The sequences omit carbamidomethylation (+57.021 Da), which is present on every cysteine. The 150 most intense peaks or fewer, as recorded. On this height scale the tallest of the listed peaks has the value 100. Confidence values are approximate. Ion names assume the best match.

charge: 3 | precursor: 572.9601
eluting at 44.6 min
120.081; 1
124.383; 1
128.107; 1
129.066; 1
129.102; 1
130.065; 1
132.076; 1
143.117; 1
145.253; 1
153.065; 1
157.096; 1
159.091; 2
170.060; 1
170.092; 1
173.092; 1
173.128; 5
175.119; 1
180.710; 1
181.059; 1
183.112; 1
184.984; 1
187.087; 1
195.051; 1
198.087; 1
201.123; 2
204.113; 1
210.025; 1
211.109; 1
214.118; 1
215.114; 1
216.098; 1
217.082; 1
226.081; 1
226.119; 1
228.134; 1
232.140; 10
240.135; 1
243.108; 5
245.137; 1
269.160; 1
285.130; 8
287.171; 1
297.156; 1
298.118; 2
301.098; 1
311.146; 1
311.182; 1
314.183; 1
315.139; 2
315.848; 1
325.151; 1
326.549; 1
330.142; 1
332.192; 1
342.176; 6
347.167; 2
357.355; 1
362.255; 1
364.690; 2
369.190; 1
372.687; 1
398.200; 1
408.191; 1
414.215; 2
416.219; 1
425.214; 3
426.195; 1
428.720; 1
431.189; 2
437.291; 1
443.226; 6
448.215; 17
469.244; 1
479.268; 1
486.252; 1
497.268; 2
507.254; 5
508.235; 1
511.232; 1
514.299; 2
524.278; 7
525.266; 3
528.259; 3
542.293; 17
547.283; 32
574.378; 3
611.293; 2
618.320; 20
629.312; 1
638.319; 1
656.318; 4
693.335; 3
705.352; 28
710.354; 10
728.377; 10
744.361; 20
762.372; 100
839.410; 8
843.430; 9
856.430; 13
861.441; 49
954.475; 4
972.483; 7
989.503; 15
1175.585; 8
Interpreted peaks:
| m/z | ion |
|---|---|
| 129.10 | int(VG-CO) |
| 157.10 | int(VG) |
| 159.09 | W immonium |
| 173.13 | a2 |
| 175.12 | y1 |
| 183.11 | b2-H2O |
| 201.12 | b2 |
| 214.12 | int(VN) |
| 215.11 | y2-NH3 |
| 216.10 | y4-NH3^2+ |
| 217.08 | int(TD) |
| 228.13 | int(QV) |
| 232.14 | y2 |
| 243.11 | int(NQ) |
| 287.17 | a3 |
| 297.16 | b3-H2O |
| 330.14 | y3-NH3 |
| 342.18 | int(VNQ) |
| 347.17 | y3 |
| 372.69 | y8-H2O^2+ |
| 414.22 | int(QVW) |
| 425.21 | b4-H2O |
| 426.20 | b4-NH3 |
| 431.19 | y4-NH3 |
| 443.23 | b4 |
| 448.22 | y4 |
| 486.25 | y10-H2O^2+ |
| 514.30 | a5 |
| 524.28 | b5-H2O |
| 525.27 | b5-NH3 |
| 528.26 | int(NQVW) |
| 542.29 | b5 |
| 547.28 | y5 |
| 618.32 | y6 |
| 629.31 | y12-NH3^2+ |
| 705.35 | y7 |
| 728.38 | b6 |
| 744.36 | y8-H2O |
| 762.37 | y8 |
| 839.41 | b7-NH3 |
| 843.43 | y9-H2O |
| 856.43 | b7 |
| 861.44 | y9 |
| 972.48 | y10-NH3 |
| 989.50 | y10 |
| 1175.59 | y11 |
Candidate: TVNQVWQVGSAVTDGR [0.99]
Modified residues: none; Precursor mass error: -0.4 ppm; Explained intensity: 86%; Observed mass: 1715.858 Da; Order not fixed by the main ion series: T1-V2, N3-Q4

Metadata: Peptides were generated by digestion with trypsin. Data acquired on Q Exactive.